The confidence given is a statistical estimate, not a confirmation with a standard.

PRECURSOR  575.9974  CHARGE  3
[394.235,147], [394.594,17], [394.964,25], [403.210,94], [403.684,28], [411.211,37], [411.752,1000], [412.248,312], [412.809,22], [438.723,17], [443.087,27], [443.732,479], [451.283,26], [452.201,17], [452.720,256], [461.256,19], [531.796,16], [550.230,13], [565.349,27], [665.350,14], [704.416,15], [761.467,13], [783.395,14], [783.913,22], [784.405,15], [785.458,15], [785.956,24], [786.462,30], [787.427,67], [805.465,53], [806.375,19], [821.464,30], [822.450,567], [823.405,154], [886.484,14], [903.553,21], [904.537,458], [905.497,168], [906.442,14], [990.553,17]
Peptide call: [TMTpro]-LGTQTVPC[Carbamidomethyl]NK[TMTpro] [fairly high]
Calculated mass: 1724.9740 Da
Precursor mass error: -2.1 ppm
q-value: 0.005
Protein's organism: Homo sapiens
Neutral mass: 1724.970 Da
Identified fragments: y_4-NH3++ 403.210 | y_5++ 461.256 | y_2 565.349 | b_4 704.416 | b_5 805.465 | y_4 822.450 | b_6 904.537

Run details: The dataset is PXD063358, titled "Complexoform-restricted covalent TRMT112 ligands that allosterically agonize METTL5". Taxon: Homo sapiens. The sample: strain: Ramos; material: cells; extract: streptavidin enrichment of probe-labelled proteins (protein-directed ABPP); method: TMT multiplex, MS3, Orbitrap; multiplexed conditions: DMSO or competitors FWG-1A, FWG-1B, FWG-2A, FWG-2B (50 µM, 3 h) followed by alkyne probes FWG-3A, FWG-3B, FWG-4A, FWG-4B (10 µM, 1 h); fraction: 08. Enzymatic digestion was performed using trypsin. MS2 fragmentation method: CID.